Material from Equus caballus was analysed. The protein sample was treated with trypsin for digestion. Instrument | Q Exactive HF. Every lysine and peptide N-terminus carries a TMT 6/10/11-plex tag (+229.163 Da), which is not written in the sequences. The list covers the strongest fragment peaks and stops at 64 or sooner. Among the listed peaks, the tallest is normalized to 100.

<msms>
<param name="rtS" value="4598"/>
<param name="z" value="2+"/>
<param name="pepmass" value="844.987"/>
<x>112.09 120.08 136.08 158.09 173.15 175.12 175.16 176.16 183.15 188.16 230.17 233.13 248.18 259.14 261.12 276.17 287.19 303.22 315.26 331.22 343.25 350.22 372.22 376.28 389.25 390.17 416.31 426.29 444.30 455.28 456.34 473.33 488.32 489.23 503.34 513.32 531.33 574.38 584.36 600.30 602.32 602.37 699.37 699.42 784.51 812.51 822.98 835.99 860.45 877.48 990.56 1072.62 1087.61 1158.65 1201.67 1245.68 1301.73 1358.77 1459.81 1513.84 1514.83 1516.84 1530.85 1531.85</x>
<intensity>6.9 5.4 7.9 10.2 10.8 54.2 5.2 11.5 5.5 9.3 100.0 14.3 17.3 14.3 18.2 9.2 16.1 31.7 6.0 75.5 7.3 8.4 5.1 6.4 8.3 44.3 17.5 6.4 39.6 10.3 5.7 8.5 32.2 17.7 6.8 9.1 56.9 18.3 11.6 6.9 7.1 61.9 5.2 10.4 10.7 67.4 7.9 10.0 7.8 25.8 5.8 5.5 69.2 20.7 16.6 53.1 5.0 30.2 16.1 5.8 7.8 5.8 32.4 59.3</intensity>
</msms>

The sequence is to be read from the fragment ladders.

Precursor neutral mass is 1687.959 Da (m/z 844.987, charge state 2+).

Series: y; read from: C-terminus; start: water plus a proton (19.018):
y1 175.12: +156.10 = R
y2 276.17: +101.05 = T
y3 389.25: +113.08 = L/I
y4 488.32: +99.07 = V
y(n) 877.48: +389.16 = a gap that this step does not resolve
y(n) 990.56: +113.08 = L/I
y(n) 1087.61: +97.05 = P
y(n) 1158.65: +71.04 = A
y(n) 1245.68: +87.03 = S
y(n) 1358.77: +113.09 = L/I
From the final y ion to the whole peptide (MH+): 330.20 = T with the terminal +229.16

Here is the b series, read from the N-terminus and starting from a proton (1.007):
b1 331.22: +330.21 = T with the terminal +229.16
b2 444.30: +113.08 = L/I
b3 531.33: +87.03 = S
b4 602.37: +71.04 = A
b5 699.42: +97.05 = P
b6 812.51: +113.09 = L/I
b8 1072.62: +260.11 = tentatively L/I + M(+15.99), or P + Y, order unknown
b9 1201.67: +129.05 = E

Result: TLSAPL[260.11 Da]EVLTR, incomplete where a mass is shown. Each L may be isoleucine.

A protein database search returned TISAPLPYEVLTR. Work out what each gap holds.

260.11 Da is PY, whose residues add up to 260.116.
Total: 1687.971 Da calculated, 1687.959 Da from the precursor.

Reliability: confident, 99%
Peak labels:
112.09: imm. R-NH3
136.08: imm. Y
158.09: y1-NH3
175.12: y1
230.17: cleaved tag
233.13: internal-PY-CO
259.14: y2-NH3
261.12: internal-PY
276.17: y2
303.22: a1
331.22: b1
372.22: y3-NH3
389.25: y3
390.17: internal-PYE
416.31: a2
426.29: b2-H2O
444.30: b2
488.32: y4
489.23: internal-PYEV
503.34: a3
513.32: b3-H2O
531.33: b3
574.38: a4
584.36: b4-H2O
600.30: internal-PLPYE
602.32: internal-PYEVL
602.37: b4
699.37: internal-PLPYEV
699.42: b5
784.51: a6
812.51: b6
835.99: prec-H2O²⁺
860.45: y7-NH3
877.48: y7
990.56: y8
1072.62: b8
1087.61: y9
1158.65: y10
1201.67: b9
1245.68: y11
1358.77: y12